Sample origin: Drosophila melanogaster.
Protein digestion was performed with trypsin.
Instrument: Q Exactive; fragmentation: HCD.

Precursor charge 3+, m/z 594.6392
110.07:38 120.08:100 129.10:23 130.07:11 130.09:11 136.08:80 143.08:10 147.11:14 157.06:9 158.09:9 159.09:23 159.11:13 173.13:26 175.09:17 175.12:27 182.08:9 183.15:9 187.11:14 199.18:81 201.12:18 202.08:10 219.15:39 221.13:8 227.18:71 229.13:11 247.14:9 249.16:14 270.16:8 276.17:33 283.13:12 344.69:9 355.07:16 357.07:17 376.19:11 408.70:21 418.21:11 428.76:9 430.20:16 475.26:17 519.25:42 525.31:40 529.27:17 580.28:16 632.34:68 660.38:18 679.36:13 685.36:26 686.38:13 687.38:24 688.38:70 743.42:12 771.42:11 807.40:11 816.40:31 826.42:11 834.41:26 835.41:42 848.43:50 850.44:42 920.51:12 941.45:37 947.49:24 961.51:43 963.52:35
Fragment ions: 136.08 imm Y | 688.38 b6 | 632.34 y5 | 835.41 b7 | 519.25 y4 | 525.31 b5 | 276.17 y2 | 816.40 y6-H2O | 175.12 y1 | 834.41 y6 | 947.49 y7 | 159.09 imm W | 408.70 y6-H2O++ | 660.38 a6 | 771.42 b7-CH4SO | 418.21 b7++ | 158.09 y1-NH3 | 344.69 b6++
Leading candidate: RPLSAYM(ox)LW(ox)LNETR - more likely than not